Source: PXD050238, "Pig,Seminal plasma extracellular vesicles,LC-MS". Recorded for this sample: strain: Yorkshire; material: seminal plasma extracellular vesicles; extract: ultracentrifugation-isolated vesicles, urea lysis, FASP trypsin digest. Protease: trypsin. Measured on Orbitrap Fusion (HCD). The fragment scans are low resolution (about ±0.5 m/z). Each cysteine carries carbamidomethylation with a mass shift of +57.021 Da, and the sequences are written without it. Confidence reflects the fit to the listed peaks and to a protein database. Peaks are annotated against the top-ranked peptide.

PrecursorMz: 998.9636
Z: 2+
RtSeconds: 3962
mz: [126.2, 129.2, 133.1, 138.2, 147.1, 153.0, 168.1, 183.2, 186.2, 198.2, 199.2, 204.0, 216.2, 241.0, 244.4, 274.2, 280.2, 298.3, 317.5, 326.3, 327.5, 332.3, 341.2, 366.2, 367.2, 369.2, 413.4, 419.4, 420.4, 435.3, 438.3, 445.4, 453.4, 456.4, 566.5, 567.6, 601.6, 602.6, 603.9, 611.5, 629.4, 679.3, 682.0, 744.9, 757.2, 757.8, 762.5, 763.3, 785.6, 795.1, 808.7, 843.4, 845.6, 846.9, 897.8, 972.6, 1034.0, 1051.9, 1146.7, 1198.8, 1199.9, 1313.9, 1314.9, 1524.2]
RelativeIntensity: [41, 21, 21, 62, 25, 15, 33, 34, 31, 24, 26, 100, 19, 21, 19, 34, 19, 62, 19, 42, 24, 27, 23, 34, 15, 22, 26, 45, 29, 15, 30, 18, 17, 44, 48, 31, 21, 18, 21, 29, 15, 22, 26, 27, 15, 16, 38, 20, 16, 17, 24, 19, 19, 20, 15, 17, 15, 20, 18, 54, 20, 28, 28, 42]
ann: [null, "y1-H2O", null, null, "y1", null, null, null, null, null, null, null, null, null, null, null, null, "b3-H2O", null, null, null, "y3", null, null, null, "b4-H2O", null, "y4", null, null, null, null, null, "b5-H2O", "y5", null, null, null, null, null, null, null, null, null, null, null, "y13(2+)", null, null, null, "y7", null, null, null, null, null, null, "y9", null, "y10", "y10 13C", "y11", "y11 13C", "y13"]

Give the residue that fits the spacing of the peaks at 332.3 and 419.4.
The step is 87.1; serine (S) has residue mass 87.0 and matches it.

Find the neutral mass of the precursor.
1995.913 Da, the result of (m/z minus 1.00728) times 2.

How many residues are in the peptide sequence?
It has 18 residues.

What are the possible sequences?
{"EEGASPLDFENELFSNAK": 0.99}

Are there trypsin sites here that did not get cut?
Missed sites: 0.

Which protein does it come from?
Vesicle-fusing ATPase (NSF, A0A8D0MBL6), residues 877 to 894.

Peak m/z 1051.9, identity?
For m/z 1051.9, the assignment is y9: the last 9 residues (ENELFSNAK), charge 1+.